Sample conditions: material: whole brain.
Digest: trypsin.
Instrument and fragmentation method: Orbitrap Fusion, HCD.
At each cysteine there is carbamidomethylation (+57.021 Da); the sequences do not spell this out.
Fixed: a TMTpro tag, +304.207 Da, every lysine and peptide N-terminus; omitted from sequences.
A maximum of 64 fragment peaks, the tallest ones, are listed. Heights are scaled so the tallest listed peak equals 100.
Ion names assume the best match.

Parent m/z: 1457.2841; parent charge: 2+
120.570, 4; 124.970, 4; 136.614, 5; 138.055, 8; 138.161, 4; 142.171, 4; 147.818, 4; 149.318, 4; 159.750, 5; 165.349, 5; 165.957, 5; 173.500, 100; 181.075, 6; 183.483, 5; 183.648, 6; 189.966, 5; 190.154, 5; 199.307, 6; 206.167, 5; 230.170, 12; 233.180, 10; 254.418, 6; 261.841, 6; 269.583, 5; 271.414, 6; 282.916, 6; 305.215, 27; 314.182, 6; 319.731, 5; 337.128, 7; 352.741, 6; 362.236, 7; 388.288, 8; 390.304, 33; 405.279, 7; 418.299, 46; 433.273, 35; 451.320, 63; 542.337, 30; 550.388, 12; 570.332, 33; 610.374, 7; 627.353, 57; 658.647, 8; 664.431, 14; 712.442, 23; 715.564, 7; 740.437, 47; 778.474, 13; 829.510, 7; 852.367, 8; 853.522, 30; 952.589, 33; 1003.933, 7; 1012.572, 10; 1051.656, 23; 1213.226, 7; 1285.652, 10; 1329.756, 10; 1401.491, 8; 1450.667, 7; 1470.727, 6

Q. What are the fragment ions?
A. y(1) +K (451.32), y(2) +V (550.39), y(3) +N (664.43), y(4) +N (778.47), y(6) +SF (1012.57), b(1) +G (362.24), b(2) +A (433.27), b(3) +H (570.33), b(4) +G (627.35), b(5) +I (740.44), b(6) +I (853.52), b(7) +V (952.59), b(8) +V (1051.66), b(10) +YD (1329.76), a(2) (405.28), a(3) (542.34), a(5) (712.44), whole tag (305.22)

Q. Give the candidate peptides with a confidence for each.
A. GAHGIIVVYDVTDQESFNNVK
Conf.: very strong
Other candidates: none close

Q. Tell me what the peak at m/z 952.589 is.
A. For m/z 952.589, the assignment is b(7): the first 7 residues (GAHGIIV), charge 1+.